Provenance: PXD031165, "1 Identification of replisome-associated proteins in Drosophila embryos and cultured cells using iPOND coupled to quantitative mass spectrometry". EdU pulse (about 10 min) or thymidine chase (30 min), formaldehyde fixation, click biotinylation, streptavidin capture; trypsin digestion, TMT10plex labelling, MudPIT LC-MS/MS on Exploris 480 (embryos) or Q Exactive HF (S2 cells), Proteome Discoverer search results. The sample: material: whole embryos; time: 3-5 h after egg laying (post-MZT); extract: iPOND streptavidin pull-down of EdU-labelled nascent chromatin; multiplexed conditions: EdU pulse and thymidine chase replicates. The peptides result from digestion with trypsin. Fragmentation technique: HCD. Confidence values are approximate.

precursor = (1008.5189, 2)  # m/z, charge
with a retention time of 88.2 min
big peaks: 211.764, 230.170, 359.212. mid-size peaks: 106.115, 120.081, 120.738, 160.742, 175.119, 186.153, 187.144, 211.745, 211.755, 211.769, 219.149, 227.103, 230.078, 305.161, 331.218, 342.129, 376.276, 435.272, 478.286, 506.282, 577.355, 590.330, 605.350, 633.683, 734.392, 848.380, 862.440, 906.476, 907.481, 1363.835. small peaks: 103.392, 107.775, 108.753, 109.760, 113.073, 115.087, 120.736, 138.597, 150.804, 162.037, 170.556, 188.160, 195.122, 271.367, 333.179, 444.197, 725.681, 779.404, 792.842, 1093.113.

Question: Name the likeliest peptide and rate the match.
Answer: [+229.1629]-EFVETALAM[+15.9949]NETLFR (prob. 0.99)

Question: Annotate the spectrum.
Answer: Imm-F 120.08; y(1)+ 175.12; whole tag 230.17; y(2)-NH3+ 305.16; a(1)+ 331.22; b(1)+ 359.21; y(3)+ 435.27; a(2)+ 478.29; b(2)+ 506.28; a(3)+ 577.36; b(3)+ 605.35; b(4)+ 734.39; y(6)+ 779.40; y(7)-CH4SO+ 862.44; b(6)+ 906.48